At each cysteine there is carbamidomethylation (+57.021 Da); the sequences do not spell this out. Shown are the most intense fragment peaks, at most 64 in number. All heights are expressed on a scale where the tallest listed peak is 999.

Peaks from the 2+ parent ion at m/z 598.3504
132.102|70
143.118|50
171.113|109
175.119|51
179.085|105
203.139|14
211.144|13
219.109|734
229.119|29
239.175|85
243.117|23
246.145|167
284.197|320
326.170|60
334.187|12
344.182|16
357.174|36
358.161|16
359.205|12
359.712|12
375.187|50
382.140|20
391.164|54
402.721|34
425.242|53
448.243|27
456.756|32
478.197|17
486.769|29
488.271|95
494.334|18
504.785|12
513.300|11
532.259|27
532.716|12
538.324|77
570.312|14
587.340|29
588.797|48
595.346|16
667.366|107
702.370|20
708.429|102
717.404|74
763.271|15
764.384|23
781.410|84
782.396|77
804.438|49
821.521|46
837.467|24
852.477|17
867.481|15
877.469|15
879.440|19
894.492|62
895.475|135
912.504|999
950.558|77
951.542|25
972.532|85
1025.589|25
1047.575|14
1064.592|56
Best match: GLIPLDVLENI (99%)
Mods: none; Chemical formula: C55H94N12O17; Precursor error: +0.2 ppm; Cleavages seen: 8 of 10
Fragment assignments: 132.102 [y1] | 143.118 [a2] | 171.113 [b2] | 211.144 [internal IP] | 229.119 [y2-NH3] | 246.145 [y2] | 284.197 [b3] | 326.170 [internal PLD] | 357.174 [y3-H2O] | 358.161 [y3-NH3] | 375.187 [y3] | 425.242 [internal PLDV] | 488.271 [y4] | 494.334 [b5] | 538.324 [internal PLDVL] | 570.312 [y5-NH3] | 587.340 [y5] | 667.366 [internal PLDVLE] | 702.370 [y6] | 708.429 [b7] | 821.521 [b8] | 894.492 [y8-H2O] | 895.475 [y8-NH3] | 912.504 [y8] | 950.558 [b9] | 1025.589 [y9] | 1047.575 [b10-NH3] | 1064.592 [b10]

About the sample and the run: The sample: run type: standard. Fragmentation method: HCD. The peptides are synthetic standards.